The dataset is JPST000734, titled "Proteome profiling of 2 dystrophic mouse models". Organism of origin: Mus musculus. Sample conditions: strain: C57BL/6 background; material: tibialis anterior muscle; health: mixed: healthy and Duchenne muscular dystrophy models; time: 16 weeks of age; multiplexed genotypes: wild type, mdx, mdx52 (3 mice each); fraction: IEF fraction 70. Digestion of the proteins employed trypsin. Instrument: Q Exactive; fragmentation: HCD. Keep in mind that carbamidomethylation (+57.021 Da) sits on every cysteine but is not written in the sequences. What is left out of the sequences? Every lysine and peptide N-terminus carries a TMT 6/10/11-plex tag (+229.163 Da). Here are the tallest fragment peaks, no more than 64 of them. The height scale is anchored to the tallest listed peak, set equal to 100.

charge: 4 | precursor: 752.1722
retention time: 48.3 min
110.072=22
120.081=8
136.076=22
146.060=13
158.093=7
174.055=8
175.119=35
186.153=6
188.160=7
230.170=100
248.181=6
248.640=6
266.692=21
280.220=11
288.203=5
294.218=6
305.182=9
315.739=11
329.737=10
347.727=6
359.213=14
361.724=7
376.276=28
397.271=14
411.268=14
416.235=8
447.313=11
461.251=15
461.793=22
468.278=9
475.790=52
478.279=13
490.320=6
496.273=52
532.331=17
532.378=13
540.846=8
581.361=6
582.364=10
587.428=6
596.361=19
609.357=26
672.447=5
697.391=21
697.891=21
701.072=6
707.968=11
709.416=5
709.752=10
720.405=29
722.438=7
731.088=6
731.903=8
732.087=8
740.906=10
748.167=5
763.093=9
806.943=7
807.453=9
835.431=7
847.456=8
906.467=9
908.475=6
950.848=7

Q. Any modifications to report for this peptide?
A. Yes. Modification entry: oxidation to kynurenine on W17.

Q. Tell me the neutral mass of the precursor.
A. From (m/z − 1.00728) × 4 we get 3004.660 Da.

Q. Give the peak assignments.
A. {"136.076": "immonium Y", "158.093": "y(1)-NH3", "175.119": "y(1)", "230.170": "tag ion", "288.203": "y(2)", "294.218": "b(1)²⁺", "329.737": "b(2)²⁺", "411.268": "b(3)²⁺", "461.251": "y(3)-NH3", "475.790": "b(4)²⁺", "478.279": "y(3)", "532.331": "b(5)²⁺", "587.428": "b(1)", "596.361": "b(6)²⁺", "697.391": "b(8)²⁺", "697.891": "b(8)²⁺+i", "720.405": "y(5)", "731.903": "b(9)-H2O²⁺", "740.906": "b(9)²⁺", "806.943": "y(11)²⁺", "835.431": "y(6)", "906.467": "y(7)"}

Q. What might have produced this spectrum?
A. {"KAYELQSDSVYKADLEW(+3.99)LR": "90%"}

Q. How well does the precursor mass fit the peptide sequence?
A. The theoretical value, m/z 752.1692, yields a relative error of +3.9 ppm.

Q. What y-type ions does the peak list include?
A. y1, y2, y3, y5, y6, y7 and y11.